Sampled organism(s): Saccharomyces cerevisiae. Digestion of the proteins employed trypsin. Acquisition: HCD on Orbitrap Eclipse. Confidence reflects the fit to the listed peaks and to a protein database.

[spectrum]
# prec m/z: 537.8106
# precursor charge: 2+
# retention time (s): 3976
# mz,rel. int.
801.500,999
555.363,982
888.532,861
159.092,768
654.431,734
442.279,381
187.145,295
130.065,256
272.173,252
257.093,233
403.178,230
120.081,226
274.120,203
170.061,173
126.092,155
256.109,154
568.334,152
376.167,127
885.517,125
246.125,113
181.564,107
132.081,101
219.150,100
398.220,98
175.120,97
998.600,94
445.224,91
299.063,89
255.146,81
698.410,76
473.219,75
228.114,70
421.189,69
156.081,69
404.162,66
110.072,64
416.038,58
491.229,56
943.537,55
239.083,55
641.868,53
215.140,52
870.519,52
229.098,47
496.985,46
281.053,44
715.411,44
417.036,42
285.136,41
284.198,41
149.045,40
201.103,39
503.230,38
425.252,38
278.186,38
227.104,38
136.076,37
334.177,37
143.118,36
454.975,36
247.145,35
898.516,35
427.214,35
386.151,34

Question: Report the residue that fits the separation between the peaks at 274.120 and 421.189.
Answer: The residue mass of phenylalanine (F) is 147.068, which matches the gap of 147.069.

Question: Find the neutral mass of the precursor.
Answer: 1073.607 Da; that is (m/z − 1.00728) times 2.

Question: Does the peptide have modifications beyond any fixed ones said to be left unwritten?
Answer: Yes. Reportable: acetylation on K6.

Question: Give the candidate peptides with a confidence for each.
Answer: {"WSFVIK[Acetyl]PR": "near certain"}

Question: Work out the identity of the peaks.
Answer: y1 (175.120) | y2 (272.173) | y3 (442.279) | y4 (555.363) | y4++ (278.186) | y5 (654.431) | y6 (801.500) | y7 (888.532) | b2 (274.120) | b3 (421.189) | y2-NH3 (255.146) | y3-NH3 (425.252) | y7-H2O (870.519) | b2-H2O (256.109) | b3-H2O (403.178) | a2 (246.125) | internal FV-CO (219.150) | internal FV (247.145) | internal IK[Acetyl] (284.198) | internal SFV (334.177) | imm. F (120.081) | imm. K(ac)-NH3 (126.092) | imm. K(ac) (143.118) | imm. W (159.092)